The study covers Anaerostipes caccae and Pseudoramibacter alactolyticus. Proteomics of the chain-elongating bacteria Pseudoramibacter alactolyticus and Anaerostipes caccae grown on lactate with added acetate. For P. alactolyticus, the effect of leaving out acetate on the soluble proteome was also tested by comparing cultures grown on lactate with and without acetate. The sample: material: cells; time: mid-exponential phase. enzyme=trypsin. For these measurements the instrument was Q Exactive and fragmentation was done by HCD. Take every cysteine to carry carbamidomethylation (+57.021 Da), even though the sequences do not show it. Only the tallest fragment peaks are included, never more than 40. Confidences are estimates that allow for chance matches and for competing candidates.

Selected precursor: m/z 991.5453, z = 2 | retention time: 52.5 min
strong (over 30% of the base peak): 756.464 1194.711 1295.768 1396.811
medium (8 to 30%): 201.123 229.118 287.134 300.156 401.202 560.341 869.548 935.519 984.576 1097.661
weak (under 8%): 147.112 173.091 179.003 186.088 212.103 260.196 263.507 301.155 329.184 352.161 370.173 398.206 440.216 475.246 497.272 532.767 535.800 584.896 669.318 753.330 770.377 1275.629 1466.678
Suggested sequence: DLATGQTTPLDLPVSNVLK 99%
Modifications: none; Error: +1.5 ppm; Intensity explained: 83%; Taxon: Pseudoramibacter alactolyticus
Annotated peaks: 147.112 is y1, 173.091 is internal AT, 186.088 is internal GQ, 201.123 is a2, 229.118 is b2, 260.196 is y2, 287.134 is internal TGQ, 300.156 is b3, 398.206 is internal PVSN, 401.202 is b4, 440.216 is b5-H2O, 497.272 is internal PVSNV, 560.341 is y5, 669.318 is b7-H2O, 756.464 is y7, 770.377 is b8-H2O, 869.548 is y8, 984.576 is y9, 1097.661 is y10, 1194.711 is y11, 1295.768 is y12, 1396.811 is y13